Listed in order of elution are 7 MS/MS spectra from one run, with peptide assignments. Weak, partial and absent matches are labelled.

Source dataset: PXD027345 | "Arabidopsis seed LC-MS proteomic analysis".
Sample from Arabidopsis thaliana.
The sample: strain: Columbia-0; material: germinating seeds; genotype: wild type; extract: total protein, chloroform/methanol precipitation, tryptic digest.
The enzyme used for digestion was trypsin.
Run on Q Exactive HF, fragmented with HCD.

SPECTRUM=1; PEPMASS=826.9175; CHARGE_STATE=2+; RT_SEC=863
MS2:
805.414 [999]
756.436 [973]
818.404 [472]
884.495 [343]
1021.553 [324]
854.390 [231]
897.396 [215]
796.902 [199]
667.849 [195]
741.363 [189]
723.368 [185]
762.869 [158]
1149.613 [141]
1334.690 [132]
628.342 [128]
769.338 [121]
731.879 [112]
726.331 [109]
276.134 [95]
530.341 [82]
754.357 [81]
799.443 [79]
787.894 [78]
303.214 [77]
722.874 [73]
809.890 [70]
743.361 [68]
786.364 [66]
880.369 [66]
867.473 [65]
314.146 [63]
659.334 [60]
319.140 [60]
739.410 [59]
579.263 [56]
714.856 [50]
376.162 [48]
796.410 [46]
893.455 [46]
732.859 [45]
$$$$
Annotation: 303.214 y2; 530.341 y4; 756.436 y6; 884.495 y7; 1021.553 y8; 1149.613 y9; 1334.690 y11; 667.849 y11^2; 731.879 y12^2; 319.140 b2; 376.162 b3; 769.338 b6; 897.396 b7; 739.410 y6-17; 867.473 y7-17; 659.334 y11-17^2; 722.874 y12-18^2; 723.368 y12-17^2; 880.369 b7-17; 818.404 prec-17^2; 314.146 int(QGQ)
Proposed peptides:
- [+43.0058]-FQGQQHQPEQVRK (85%)
Mods: carbamylation on the N-terminus; Theoretical neutral mass: 1651.8179 Da; Backbone bonds with an ion: 9 of 12; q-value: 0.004; Observed mass: 1651.820 Da

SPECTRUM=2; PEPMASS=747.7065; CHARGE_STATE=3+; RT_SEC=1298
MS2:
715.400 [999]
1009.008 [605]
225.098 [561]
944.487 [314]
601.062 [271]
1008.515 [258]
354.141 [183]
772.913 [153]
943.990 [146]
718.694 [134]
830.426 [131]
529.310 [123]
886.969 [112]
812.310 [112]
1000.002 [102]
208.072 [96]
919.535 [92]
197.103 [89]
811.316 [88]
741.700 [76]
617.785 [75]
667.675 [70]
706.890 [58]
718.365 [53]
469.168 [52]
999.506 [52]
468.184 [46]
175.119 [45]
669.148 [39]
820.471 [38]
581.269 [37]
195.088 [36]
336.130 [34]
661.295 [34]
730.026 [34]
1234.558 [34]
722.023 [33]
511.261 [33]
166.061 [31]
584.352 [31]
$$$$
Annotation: 175.119 y1; 529.310 y5; 820.471 y7; 919.535 y8; 715.400 y13^2; 772.913 y14^2; 830.426 y15^2; 886.969 y16^2; 943.990 y17^2; 1008.515 y18^2; 718.365 y19^3; 225.098 b2; 354.141 b3; 468.184 b4; 581.269 b5; 811.316 b7; 661.295 b12^2; 706.890 y13-17^2; 999.506 y18-18^2; 1000.002 y18-17^2; 336.130 b3-18; 197.103 a2; 741.700 prec-17^3; 511.261 int(PARAD); 718.694 y19^3 M+1; 944.487 y17^2 M+1; 1009.008 y18^2 M+1
Proposed peptides:
- SHENIDDPARADVYKPSLGR via the M+1 peak (90%)
Mods: none; Theoretical neutral mass: 2239.0982 Da; Backbone bonds with an ion: 11 of 19; Observed mass: 2240.098 Da (M+1 peak)

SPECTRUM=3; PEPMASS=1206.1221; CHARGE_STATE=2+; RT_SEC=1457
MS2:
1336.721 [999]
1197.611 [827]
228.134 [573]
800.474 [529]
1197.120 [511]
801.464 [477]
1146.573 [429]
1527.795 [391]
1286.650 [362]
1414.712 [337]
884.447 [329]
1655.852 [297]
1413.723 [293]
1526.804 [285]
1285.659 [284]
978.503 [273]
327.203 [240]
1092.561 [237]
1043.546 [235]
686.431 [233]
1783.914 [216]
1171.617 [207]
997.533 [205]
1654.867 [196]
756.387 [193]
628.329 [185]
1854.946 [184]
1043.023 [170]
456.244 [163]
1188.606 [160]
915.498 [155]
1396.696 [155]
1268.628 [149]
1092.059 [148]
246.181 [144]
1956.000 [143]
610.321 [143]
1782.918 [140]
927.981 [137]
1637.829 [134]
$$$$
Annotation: 246.181 y2; 686.431 y6; 800.474 y7; 915.498 y8; 1043.546 y9; 1171.617 y10; 1286.650 y11; 1414.712 y12; 1527.795 y13; 1655.852 y14; 1783.914 y15; 1854.946 y16; 927.981 y16^2; 1956.000 y17; 978.503 y17^2; 1043.023 y18^2; 1092.561 y19^2; 228.134 b2; 327.203 b3; 456.244 b4; 628.329 b6; 756.387 b7; 884.447 b8; 997.533 b9; 1268.628 y11-18; 1396.696 y12-18; 1637.829 y14-18; 610.321 b6-18; 1197.120 prec-18^2; 1197.611 prec-17^2
Proposed peptides:
- INVETAQQLQN[+0.9840]QQDNRGNIVK (60%)
- INVETAQQLQ[+0.9840]NQQDNRGNIVK (30%)
Protein match: 12S seed storage protein CRB (CRB, P15456); Observed mass: 2410.230 Da

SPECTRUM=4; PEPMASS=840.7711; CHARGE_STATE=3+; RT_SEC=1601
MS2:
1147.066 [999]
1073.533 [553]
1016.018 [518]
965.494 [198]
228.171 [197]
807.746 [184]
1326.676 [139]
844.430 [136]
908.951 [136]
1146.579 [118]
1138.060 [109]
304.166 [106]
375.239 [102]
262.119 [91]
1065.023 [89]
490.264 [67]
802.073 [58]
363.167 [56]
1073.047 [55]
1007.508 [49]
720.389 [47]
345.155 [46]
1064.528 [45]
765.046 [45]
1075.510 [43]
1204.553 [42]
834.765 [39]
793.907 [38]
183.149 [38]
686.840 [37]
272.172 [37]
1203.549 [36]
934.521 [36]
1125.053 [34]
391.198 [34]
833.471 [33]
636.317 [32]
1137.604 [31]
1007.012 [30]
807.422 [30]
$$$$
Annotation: 272.172 y2; 636.317 y12^2; 686.840 y13^2; 793.907 y15^2; 844.430 y16^2; 908.951 y17^2; 965.494 y18^2; 1016.018 y19^2; 1073.533 y20^2; 1147.066 y21^2; 765.046 y21^3; 807.746 y22^3; 228.171 b2; 375.239 b3; 490.264 b4; 1007.012 y19-18^2; 1007.508 y19-17^2; 1064.528 y20-18^2; 1065.023 y20-17^2; 1138.060 y21-18^2; 834.765 prec-18^3; 391.198 int(KFN[+0.9840])
Proposed peptides:
- VKFN[+0.9840]TLETTLTHSSGPASYGRPR (90%)
Mods: deamidation on N4; Theoretical neutral mass: 2519.2769 Da; Backbone bonds with an ion: 11 of 22; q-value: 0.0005; Observed mass: 2519.291 Da

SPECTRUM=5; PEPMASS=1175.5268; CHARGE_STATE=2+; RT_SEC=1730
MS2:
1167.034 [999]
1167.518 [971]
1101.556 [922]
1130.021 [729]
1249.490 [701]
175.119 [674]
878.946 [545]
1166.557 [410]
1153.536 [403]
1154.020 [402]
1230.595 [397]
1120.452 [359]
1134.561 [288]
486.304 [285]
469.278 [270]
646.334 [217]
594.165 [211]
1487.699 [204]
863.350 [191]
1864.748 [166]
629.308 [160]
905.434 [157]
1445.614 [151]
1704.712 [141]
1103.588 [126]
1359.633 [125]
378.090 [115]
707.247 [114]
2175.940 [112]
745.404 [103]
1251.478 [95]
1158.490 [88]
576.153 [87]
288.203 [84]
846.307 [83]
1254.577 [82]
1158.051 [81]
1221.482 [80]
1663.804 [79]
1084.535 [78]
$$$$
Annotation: 175.119 y1; 288.203 y2; 486.304 y4; 646.334 y5; 745.404 y6; 905.434 y7; 1101.556 y9; 1230.595 y10; 1359.633 y11; 1487.699 y12; 878.946 y14^2; 378.090 b2; 594.165 b4; 707.247 b5; 863.350 b6; 1120.452 b8; 1249.490 b9; 1445.614 b11; 1704.712 b13; 1864.748 b14; 2175.940 b17; 469.278 y4-17; 629.308 y5-17; 1084.535 y9-17; 576.153 b4-18
Proposed peptides:
- [+57.0215]-C[+57.0215]C[+57.0215]SELRQEEPVC[+57.0215]VC[+57.0215]PTLR (90%)
Mods: carbamidomethylation on the N-terminus, carbamidomethylation on C1, carbamidomethylation on C2, carbamidomethylation on C12 and carbamidomethylation on C14; Theoretical neutral mass: 2349.0334 Da; Backbone bonds with an ion: 13 of 17; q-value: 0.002; Observed mass: 2349.039 Da

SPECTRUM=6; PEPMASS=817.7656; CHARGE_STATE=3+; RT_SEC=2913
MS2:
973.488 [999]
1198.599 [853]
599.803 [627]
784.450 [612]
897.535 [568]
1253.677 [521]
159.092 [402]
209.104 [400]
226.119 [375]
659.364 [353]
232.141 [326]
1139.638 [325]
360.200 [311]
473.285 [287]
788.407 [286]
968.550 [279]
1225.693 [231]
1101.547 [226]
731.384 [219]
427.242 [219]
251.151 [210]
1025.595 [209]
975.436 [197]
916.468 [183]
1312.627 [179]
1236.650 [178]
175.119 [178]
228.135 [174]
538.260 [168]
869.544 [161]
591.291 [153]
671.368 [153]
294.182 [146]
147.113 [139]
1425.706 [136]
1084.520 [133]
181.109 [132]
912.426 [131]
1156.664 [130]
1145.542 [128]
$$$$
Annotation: 175.119 y1; 232.141 y2; 360.200 y3; 473.285 y4; 659.364 y5; 788.407 y6; 916.468 y7; 973.488 y8; 1101.547 y9; 1198.599 y10; 599.803 y10^2; 427.242 b3; 671.368 b5; 784.450 b6; 897.535 b7; 1025.595 b9; 1139.638 b10; 1253.677 b11; 1084.520 y9-17; 591.291 y10-17^2; 1236.650 b11-17; 731.384 b13-17^2; 226.119 int(PQ); 159.092 W immonium
Proposed peptides:
- [+43.0058]-NLRPFLIAGNNPQGQEWLQGR (70%)
Observed mass: 2450.275 Da

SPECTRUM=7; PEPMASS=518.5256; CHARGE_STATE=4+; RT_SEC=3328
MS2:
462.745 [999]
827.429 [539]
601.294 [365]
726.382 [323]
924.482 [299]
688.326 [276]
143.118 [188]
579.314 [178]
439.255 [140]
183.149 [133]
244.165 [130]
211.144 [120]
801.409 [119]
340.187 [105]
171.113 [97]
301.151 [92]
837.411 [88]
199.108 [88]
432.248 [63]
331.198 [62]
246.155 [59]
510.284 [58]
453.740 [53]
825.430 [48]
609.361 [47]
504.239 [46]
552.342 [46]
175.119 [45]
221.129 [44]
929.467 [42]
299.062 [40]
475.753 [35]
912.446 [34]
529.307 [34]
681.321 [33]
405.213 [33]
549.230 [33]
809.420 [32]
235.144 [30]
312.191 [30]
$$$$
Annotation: 175.119 y1; 246.155 y2; 504.239 y4; 601.294 y5; 301.151 y5^2; 688.326 y6; 801.409 y7; 929.467 y8; 171.113 b2; 609.361 b6; 912.446 y8-17; 837.411 y15-17^2; 143.118 a2; 340.187 int(PLE); 439.255 int(PLEV); 552.342 int(PLEVI)
Proposed peptides:
- GLPLEVITN[+0.9840]GFQISPEEAR (85%)
Mods: deamidation on N9; Theoretical neutral mass: 2070.0633 Da; Backbone bonds with an ion: 9 of 18; Observed mass: 2070.073 Da